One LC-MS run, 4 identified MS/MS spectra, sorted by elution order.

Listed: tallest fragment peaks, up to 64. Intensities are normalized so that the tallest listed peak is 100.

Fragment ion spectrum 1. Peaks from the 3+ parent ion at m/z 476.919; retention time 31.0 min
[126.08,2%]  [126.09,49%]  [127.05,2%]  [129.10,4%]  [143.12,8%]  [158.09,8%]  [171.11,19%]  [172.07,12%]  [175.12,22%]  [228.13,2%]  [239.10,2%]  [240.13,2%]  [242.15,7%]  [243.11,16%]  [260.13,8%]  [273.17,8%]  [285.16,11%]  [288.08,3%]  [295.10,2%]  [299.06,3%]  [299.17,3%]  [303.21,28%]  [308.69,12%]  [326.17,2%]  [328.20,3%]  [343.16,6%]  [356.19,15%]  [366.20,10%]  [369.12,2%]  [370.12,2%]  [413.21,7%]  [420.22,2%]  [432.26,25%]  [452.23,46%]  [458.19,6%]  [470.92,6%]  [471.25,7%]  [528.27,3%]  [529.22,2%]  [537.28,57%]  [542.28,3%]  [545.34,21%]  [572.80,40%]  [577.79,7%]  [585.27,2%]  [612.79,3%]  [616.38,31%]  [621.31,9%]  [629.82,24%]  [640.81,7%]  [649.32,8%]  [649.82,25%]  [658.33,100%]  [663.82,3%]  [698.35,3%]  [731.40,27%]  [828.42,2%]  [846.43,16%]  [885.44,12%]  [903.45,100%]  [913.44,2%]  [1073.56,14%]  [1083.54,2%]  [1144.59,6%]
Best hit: IGNAK(+42.01)GDDALEKR, near certain
Molecular formula: C59H101N19O22
Neutral mass: 1427.735 Da
Fragment assignments: 658.33 [y12++]; 903.45 [y8+]; 537.28 [y9++]; 126.09 [K(ac)-NH3 immonium]; 452.23 [y8++]; 572.80 [y10++]; 616.38 [y5+]; 303.21 [y2+]; 731.40 [y6+]; 649.82 [y12-NH3++]; 432.26 [y3+]; 629.82 [y11++]; 175.12 [y1+]; 545.34 [y4+]; 171.11 [b2+]; 243.11 [internal GNA]; 846.43 [y7+]; 356.19 [b4+]; 1073.56 [y9+]; 172.07 [internal GN]; 308.69 [y5++]; 885.44 [y8-H2O+]; 285.16 [b3+]; 366.20 [y6++]; 621.31 [y11-NH3++]; 143.12 [a2+]; 158.09 [y1-NH3+]; 273.17 [y4++]; 649.32 [y12-H2O++]; 242.15 [internal AK(+42.01)]; 471.25 [prec-NH3+++]; 413.21 [internal GNAK(+42.01)]; 1144.59 [y10+]; 343.16 [internal K(+42.01)GD]; 470.92 [prec-H2O+++]; 458.19 [internal K(+42.01)GDD]; 528.27 [y9-H2O++]; 299.17 [internal AK(+42.01)G]; 288.08 [internal GDD]; 698.35 [b7+]; 328.20 [a4+]; 228.13 [internal K(+42.01)G]; 420.22 [y11+++]; 828.42 [y7-H2O+]

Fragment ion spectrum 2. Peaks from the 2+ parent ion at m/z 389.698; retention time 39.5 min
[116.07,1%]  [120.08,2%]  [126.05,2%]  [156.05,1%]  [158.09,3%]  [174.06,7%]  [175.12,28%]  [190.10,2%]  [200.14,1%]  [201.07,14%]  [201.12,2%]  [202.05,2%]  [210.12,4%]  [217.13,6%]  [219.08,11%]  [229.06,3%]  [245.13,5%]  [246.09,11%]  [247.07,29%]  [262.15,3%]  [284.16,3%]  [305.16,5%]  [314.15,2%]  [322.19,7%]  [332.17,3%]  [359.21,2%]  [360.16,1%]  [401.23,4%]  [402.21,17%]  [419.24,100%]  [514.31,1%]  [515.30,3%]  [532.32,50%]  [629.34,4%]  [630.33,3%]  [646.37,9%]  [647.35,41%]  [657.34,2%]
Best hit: MN(+0.98)IPFR, near certain
Molecular formula: C35H55N9O9S
Neutral mass: 777.381 Da
Fragment assignments: 419.24 [y3+]; 532.32 [y4+]; 647.35 [y5+]; 247.07 [b2+]; 175.12 [y1+]; 402.21 [y3-NH3+]; 219.08 [a2+]; 322.19 [y2+]; 217.13 [internal PF-CO]; 245.13 [internal PF]; 305.16 [y2-NH3+]; 401.23 [y3-H2O+]; 229.06 [b2-H2O+]; 515.30 [y4-NH3+]; 158.09 [y1-NH3+]; 120.08 [F immonium]; 514.31 [y4-H2O+]; 360.16 [b3+]

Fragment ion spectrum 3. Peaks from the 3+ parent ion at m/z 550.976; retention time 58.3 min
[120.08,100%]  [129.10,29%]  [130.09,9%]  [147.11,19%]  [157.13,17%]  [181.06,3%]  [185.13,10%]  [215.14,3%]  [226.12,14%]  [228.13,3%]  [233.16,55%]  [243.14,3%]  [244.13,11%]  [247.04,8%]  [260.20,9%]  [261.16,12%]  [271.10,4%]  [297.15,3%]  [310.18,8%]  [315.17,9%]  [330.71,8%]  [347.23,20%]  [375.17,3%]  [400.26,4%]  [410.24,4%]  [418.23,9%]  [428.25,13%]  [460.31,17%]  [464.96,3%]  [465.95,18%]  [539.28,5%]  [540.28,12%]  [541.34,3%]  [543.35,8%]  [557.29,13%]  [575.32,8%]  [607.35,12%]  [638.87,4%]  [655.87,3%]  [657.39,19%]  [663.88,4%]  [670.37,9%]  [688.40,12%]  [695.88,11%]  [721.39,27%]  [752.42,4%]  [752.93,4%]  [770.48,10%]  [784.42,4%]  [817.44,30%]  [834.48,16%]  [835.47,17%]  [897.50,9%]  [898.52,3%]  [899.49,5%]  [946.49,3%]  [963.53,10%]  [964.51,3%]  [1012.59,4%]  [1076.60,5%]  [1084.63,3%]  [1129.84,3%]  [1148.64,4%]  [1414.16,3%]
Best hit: FLDKALELNM(+15.99)LSLK, near certain
Molecular formula: C75H127N17O22S
Neutral mass: 1649.906 Da
Fragment assignments: 120.08 [F immonium]; 233.16 [a2+]; 817.44 [b7+]; 129.10 [y1-H2O+]; 721.39 [y6+]; 347.23 [y3+]; 147.11 [y1+]; 657.39 [y6-CH4SO+]; 157.13 [internal AL-CO]; 460.31 [y4+]; 834.48 [y7+]; 428.25 [internal LDKA]; 688.40 [b6+]; 261.16 [b2+]; 607.35 [y5+]; 695.88 [y12++]; 244.13 [b4-NH3++]; 770.48 [y7-CH4SO+]; 963.53 [y8+]; 185.13 [internal AL]; 315.17 [internal DKA]; 260.20 [y2+]; 130.09 [y1-NH3+]; 575.32 [b5+]; 543.35 [y5-CH4SO+]; 1076.60 [y9+]; 752.42 [y13++]; 663.88 [y12-CH4SO++]; 946.49 [y8-NH3+]; 243.14 [internal LE]; 228.13 [internal LN]; 215.14 [internal LE-CO]; 375.17 [internal LNM(+15.99)]

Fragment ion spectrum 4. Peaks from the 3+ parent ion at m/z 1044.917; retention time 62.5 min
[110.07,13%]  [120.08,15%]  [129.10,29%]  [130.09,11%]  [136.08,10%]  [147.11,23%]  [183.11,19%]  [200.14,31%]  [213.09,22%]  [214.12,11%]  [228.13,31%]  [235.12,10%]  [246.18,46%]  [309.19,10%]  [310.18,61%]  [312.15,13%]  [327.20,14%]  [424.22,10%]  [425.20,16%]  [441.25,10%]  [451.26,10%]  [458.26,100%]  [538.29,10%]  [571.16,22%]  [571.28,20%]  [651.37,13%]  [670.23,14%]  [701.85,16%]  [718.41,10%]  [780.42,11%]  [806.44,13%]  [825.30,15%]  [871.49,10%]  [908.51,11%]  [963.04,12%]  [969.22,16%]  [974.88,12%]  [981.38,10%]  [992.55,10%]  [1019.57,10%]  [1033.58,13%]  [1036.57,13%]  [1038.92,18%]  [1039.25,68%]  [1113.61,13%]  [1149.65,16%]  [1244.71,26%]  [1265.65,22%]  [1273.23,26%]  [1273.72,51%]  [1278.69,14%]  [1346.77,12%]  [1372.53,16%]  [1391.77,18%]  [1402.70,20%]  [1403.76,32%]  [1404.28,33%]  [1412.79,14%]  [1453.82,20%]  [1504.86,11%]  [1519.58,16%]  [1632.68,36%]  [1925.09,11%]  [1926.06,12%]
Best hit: QVVNFGPGPAKLPHSVLLEIQKELLDYK, near certain
Molecular formula: C146H234N36O40
Neutral mass: 3131.729 Da
Fragment assignments: 1039.25 [prec-NH3+++]; 310.18 [y2+]; 1273.72 [y23++ 13C]; 1403.76 [y25++]; 228.13 [b2+]; 200.14 [a2+]; 129.10 [y1-H2O+]; 1244.71 [y22++]; 1273.23 [y23++]; 147.11 [y1+]; 571.28 [b5-NH3+]; 1038.92 [prec-H2O+++]; 1391.77 [y11+]; 1149.65 [y9+]; 425.20 [y3+]; 969.22 [y26+++]; 120.08 [F immonium]; 327.20 [b3+]; 1278.69 [y10+]; 110.07 [H immonium]; 1036.57 [y8+]; 651.37 [y5+]; 806.44 [b16-NH3++]; 963.04 [y16++]; 1346.77 [y24++]; 214.12 [internal VN]; 1504.86 [y12+]; 1925.09 [y16+]; 130.09 [y1-NH3+]; 908.51 [y7+]; 780.42 [y6+]; 136.08 [Y immonium]; 992.55 [b19++]; 235.12 [internal PH]; 309.19 [b3-H2O+]; 441.25 [b4+]; 451.26 [internal PGPAK]; 424.22 [b4-NH3+]; 538.29 [y4+]; 871.49 [b17++]

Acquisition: This sample is of Homo sapiens origin. The peptides come from proteins digested with trypsin. Ions fragmented via HCD.